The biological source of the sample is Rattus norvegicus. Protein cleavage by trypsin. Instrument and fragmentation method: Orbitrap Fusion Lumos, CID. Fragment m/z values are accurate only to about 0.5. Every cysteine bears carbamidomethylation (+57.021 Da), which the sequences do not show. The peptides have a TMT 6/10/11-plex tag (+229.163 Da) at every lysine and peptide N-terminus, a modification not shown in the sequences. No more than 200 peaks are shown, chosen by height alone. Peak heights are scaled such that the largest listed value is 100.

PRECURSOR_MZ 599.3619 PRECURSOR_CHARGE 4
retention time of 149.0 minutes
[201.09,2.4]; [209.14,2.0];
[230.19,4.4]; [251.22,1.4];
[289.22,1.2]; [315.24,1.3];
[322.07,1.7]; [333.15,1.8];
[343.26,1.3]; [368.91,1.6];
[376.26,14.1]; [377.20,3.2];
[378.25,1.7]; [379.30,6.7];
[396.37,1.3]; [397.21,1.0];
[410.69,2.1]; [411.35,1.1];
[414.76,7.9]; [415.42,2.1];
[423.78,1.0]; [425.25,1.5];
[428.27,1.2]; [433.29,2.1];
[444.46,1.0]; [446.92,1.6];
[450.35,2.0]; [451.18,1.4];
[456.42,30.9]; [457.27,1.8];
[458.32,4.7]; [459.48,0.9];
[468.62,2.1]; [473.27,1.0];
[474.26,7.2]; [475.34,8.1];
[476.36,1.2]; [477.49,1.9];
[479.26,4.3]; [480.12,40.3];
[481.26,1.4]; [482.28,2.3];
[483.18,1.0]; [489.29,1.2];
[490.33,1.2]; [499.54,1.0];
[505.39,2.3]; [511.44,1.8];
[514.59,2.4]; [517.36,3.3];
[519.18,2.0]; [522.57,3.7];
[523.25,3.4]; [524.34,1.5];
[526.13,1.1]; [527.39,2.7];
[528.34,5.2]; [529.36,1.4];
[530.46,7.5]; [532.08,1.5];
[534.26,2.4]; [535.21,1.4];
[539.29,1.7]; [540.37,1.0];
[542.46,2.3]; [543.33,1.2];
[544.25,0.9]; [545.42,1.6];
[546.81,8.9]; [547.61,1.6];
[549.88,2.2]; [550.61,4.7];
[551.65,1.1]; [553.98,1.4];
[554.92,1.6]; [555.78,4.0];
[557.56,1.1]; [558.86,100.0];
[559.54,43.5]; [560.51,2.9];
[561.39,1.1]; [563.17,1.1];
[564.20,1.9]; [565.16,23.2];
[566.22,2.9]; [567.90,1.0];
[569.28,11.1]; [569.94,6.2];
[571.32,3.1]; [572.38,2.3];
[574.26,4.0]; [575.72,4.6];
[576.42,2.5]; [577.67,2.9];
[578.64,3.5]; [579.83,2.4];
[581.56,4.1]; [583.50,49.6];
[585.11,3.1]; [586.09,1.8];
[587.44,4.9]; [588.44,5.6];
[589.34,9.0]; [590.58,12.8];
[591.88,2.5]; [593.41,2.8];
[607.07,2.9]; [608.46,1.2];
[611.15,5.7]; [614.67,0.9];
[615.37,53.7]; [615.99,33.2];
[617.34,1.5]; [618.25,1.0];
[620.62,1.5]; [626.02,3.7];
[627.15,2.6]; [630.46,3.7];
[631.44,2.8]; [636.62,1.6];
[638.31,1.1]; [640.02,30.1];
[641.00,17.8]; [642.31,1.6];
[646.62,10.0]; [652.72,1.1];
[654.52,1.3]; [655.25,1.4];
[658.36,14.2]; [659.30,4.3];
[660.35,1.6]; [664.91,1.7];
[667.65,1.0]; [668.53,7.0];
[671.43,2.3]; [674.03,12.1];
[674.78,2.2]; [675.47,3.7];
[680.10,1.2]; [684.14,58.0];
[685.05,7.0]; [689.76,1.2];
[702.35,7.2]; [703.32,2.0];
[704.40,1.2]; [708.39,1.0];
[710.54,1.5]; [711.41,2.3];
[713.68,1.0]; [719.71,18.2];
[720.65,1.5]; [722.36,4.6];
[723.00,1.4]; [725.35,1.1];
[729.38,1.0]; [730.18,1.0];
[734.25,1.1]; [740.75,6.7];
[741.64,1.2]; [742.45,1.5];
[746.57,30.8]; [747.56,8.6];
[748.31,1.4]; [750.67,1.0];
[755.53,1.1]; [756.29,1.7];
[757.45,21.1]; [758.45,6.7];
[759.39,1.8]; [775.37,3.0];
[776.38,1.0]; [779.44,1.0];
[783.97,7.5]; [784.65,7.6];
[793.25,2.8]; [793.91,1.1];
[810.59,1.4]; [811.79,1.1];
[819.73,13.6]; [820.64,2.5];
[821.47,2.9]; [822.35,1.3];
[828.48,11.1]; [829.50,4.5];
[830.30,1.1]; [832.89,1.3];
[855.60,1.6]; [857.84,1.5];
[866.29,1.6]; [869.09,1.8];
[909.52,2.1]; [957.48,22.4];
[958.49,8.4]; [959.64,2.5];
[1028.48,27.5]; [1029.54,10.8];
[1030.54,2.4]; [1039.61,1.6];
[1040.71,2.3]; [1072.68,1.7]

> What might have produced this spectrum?
LDEAVAEAHLGKLNVK
Assignment confidence: 0.99

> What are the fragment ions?
y1 = 376.26, y1 isotope = 377.20, y8 3+ = 456.42, y2 = 475.34, y2 isotope = 476.36, y9 3+ = 480.12, y11 3+ = 546.81, y6 2+ = 558.86, b12 3+ = 565.16, b3-H2O = 569.28, y3-H2O = 571.32, b9 2+ = 583.50, y3 = 589.34, y7 2+ = 615.37, b10 2+ = 640.02, y14 3+ = 646.62, b4 = 658.36, b15 3+ = 674.03, y8 2+ = 684.14, y9 2+ = 719.71, b5 = 757.45, b5 isotope = 758.45, y10 2+ = 783.97, y11 2+ = 819.73, b6 = 828.48, b6 isotope = 829.50, b7 = 957.48, b7 isotope = 958.49, b8 = 1028.48, b8 isotope = 1029.54

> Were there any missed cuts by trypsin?
Yes, 1; the enzyme did not cut after K12.